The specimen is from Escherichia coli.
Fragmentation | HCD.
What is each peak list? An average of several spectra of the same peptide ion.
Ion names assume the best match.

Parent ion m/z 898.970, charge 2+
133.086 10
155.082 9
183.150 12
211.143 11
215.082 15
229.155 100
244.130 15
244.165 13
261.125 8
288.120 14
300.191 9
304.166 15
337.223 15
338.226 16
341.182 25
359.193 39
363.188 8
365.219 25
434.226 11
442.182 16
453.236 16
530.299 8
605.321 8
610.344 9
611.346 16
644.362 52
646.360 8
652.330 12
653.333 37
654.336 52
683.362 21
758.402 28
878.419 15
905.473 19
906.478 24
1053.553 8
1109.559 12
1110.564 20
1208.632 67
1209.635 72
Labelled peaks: 363.188 (y3 +SEK), 434.226 (y4 +A), 644.362 (y6 +PI), 758.402 (y7 +N), 905.473 (y8 +F), 453.236 (y8^2), 1109.559 (y10 +GF), 1208.632 (y11 +V), 304.166 (b2 +(+43.01)-FI), 288.120 (ASE internal), 1209.635 (y11 M+1)
Peptide: (+43.01)-FIERVGFFNPIASEK
ID confidence: near certain
Chemical formula: C84H125N21O23
Share of listed intensity explained: 35%
Bonds covered: 8 of 14
Protein match: Small ribosomal subunit protein bS16 (rpsP, P0A7T3)
Taxon: Escherichia coli
Order not fixed by the main ion series: F1-I2, E3-R4, G6-F7, P10-I11, S13-K15